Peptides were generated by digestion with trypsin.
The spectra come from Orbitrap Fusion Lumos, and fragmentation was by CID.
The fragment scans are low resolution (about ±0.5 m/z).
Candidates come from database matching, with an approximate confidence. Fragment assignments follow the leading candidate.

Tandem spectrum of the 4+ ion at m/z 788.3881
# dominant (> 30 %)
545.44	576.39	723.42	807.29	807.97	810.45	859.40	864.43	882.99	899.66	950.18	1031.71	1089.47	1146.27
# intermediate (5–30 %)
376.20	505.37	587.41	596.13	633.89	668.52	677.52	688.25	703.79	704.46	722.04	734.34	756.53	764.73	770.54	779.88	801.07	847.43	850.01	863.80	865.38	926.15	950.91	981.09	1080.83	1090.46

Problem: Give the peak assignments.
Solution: y1 at 376.20, y2 at 505.37, y3 at 576.39, y4 at 723.42, y8^2 at 596.13, y10^2 at 722.04, y12^2 at 807.29, y13^2 at 864.43, y14^2 at 899.66, y15^2 at 950.18, y15^3 at 633.89, y16^2 at 1031.71, y16^3 at 688.25, y23^3 at 950.91, b4 at 734.34, b5 at 847.43, b8 at 1089.47, b10^2 at 677.52, b16^2 at 981.09, b18^2 at 1080.83, b19^2 at 1146.27, b20^3 at 810.45, b21^3 at 859.40, b22^3 at 882.99, b23^3 at 926.15, b8 M+1 at 1090.46

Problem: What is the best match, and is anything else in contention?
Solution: [+229.1629]-AC[+57.0215]WSLGNAYTALGNHDQAMHFAEK[+229.1629] (very high)

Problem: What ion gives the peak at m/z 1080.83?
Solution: That peak, m/z 1080.83, is b18^2: the first 18 residues (ACWSLGNAYTALGNHDQA), charge 2+.

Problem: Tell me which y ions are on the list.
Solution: y1, y2, y3, y4, y8, y10, y12, y13, y14, y15, y16 and y23.

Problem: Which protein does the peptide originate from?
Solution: G-protein-signaling modulator 2 (GPSM2, P81274), residues 324 to 347.